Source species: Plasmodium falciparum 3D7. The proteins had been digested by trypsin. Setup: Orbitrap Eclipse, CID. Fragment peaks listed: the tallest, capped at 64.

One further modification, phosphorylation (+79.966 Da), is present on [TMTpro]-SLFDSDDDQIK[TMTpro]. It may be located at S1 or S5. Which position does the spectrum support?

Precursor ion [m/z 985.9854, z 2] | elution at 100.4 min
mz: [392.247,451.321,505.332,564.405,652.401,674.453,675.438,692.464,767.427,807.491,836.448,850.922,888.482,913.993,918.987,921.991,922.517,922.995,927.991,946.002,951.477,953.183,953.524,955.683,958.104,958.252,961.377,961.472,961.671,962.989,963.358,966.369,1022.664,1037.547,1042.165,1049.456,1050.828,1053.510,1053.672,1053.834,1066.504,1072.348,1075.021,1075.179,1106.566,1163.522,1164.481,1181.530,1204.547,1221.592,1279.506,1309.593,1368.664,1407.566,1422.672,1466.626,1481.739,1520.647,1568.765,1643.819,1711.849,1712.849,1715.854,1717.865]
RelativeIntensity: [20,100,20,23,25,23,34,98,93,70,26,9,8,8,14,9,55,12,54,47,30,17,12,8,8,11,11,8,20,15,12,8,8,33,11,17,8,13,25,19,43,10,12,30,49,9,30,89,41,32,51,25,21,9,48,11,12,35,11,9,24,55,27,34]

Site = S5; peptide = [TMTpro]-SLFDS[Phospho]DDDQIK[TMTpro]. Looking at b3 at 652.401, b4 at 767.427 and y7 at 1204.547, the match is with S5, not with S1.

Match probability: 99%
Fragment assignments: 392.247 b1, 451.321 y1, 505.332 b2, 564.405 y2, 652.401 b3, 674.453 y3-H2O, 675.438 y3-NH3, 692.464 y3, 767.427 b4, 807.491 y4, 836.448 b5-H3PO4, 922.517 y5, 951.477 b6-H3PO4, 1037.547 y6, 1049.456 b6, 1066.504 b7-H3PO4, 1106.566 y7-H3PO4, 1164.481 b7, 1181.530 b8-H3PO4, 1204.547 y7, 1221.592 y8-H3PO4, 1279.506 b8, 1309.593 b9-H3PO4, 1368.664 y9-H3PO4, 1407.566 b9, 1422.672 b10-H3PO4, 1481.739 y10-H3PO4, 1520.647 b10